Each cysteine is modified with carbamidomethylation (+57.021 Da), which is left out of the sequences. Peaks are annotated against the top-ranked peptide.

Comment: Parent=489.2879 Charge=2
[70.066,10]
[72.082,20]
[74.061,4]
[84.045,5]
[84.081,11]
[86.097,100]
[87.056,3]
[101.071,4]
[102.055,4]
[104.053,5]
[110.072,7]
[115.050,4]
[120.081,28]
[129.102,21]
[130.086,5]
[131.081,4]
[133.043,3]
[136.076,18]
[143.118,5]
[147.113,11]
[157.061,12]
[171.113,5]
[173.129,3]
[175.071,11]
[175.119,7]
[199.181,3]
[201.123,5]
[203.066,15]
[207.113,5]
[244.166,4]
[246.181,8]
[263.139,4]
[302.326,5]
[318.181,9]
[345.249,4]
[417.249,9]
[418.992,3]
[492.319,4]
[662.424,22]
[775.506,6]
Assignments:
  147.113 y(1) +K
  246.181 y(2) +V
  345.249 y(3) +V
  492.319 y(4) +F
  662.424 y(6) +GL
  775.506 y(7) +I
  203.066 b(2) +SD
  129.102 y(1)-H2O
  130.086 y(1)-NH3
  175.071 a(2)
  143.118 int IG-CO
  171.113 int IG
  318.181 int GLF
  417.249 int GLFV
  72.082 Imm-V
  84.081 Imm-K-NH3
  86.097 Imm-L/I
  120.081 Imm-F
ID: SDIGLFVVK [secure, 99%]
Theoretical neutral mass: 976.5593 Da; Error: +2.0 ppm; Share of listed intensity explained: 71%; Bonds covered: 6 of 8; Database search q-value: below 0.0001; Neutral mass: 976.561 Da; Residues the ladder does not order: S1-D2, G4-L5

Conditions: Sampled organism(s): Giardia duodenalis assemblage B. Experimental condition: strain: WBC6; material: trophozoites; genotype: wild type (untransfected); medium: modified TYI-S-33. The digestion used trypsin. Instrument: Q Exactive HF; fragmentation: HCD.